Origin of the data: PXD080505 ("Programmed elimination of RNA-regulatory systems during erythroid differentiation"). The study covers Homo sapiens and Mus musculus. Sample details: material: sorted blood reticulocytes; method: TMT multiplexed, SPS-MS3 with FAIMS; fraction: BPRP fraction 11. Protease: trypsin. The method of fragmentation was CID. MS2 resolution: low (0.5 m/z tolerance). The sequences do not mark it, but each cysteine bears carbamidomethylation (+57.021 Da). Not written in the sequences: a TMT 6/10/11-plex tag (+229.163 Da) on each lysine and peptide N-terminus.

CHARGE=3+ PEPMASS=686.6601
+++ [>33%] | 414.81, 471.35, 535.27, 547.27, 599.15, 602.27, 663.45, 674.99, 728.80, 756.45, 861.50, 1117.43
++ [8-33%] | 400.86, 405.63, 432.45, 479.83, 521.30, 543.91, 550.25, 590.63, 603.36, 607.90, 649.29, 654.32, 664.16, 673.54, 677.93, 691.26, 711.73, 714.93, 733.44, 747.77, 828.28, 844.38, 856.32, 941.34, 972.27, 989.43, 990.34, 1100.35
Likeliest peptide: SDDGSHLQQQMPWGSR (0.99)
Theoretical neutral mass: 2056.9588 Da
Mass error: -0.1 ppm
Matched intensity: 73%
Cleavages seen: 8 of 15
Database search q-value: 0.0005
Taxon: Mus musculus
Measured neutral mass: 2056.958 Da
Interpreted peaks: {"y5": 602.27, "y6": 733.44, "y7": 861.50, "y8": 989.43, "y9": 1117.43, "y13 2+": 756.45, "b3": 547.27, "b5": 691.26, "b6": 828.28, "b6 2+": 414.81, "b7": 941.34, "b7 2+": 471.35, "b8 2+": 535.27, "b9 2+": 599.15, "b10 2+": 663.45, "b11 2+": 728.80, "y7-NH3": 844.38, "y9-H2O 2+": 550.25, "b10-H2O 2+": 654.32, "y5 13C": 603.36, "y8 13C": 990.34}